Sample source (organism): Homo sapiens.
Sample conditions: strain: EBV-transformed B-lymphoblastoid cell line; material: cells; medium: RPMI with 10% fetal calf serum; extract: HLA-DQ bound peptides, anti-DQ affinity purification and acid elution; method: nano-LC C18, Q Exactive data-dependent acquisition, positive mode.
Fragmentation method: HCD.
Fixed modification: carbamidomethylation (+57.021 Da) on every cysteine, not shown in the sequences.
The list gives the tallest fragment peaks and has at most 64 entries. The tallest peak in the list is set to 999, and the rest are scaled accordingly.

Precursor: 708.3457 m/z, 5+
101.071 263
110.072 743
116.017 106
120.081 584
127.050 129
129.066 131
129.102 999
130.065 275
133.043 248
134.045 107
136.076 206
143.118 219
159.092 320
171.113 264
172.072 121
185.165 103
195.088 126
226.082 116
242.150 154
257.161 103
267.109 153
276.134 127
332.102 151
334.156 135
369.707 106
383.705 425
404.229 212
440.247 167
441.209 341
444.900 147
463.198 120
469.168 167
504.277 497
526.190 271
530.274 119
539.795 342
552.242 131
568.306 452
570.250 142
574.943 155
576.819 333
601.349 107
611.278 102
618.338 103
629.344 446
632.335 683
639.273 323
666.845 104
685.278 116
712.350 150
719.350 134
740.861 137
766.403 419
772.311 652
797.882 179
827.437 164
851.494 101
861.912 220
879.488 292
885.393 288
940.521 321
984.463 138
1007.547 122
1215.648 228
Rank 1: MREIVHLQAGQCGNQIGAKFWEVISDEHGID, low; or MREIVHIQAGQCGNQIGAKFWEVISDEHGID, low
Marked peaks (best match): immonium Q at 101.071 | immonium H at 110.072 | immonium F at 120.081 | internal AG at 129.066 | immonium C(cam) at 133.043 | y1+ at 134.045 | internal IG-CO at 143.118 | immonium W at 159.092 | internal IG at 171.113 | internal GN at 172.072 | internal HG at 195.088 | internal LQ at 242.150 | internal GAK at 257.161 | internal EH at 267.109 | internal CGN at 332.102 | internal FW at 334.156 | b6++ at 383.705 | internal GAKF at 404.229 | b7++ at 440.247 | y4+ at 441.209 | internal FWE at 463.198 | internal SDEH at 469.168 | b8++ at 504.277 | b4+ at 530.274 | b9++ at 539.795 | y5-H2O+ at 552.242 | b10++ at 568.306 | y5+ at 570.250 | b15+++ at 574.943 | a5+ at 601.349 | b5+ at 629.344 | b11++ at 632.335 | y6+ at 685.278 | b12++ at 712.350 | b13++ at 740.861 | b6+ at 766.403 | y7+ at 772.311 | b14++ at 797.882 | a7+ at 851.494 | b15++ at 861.912 | b7+ at 879.488 | y8+ at 885.393 | y9+ at 984.463 | b8+ at 1007.547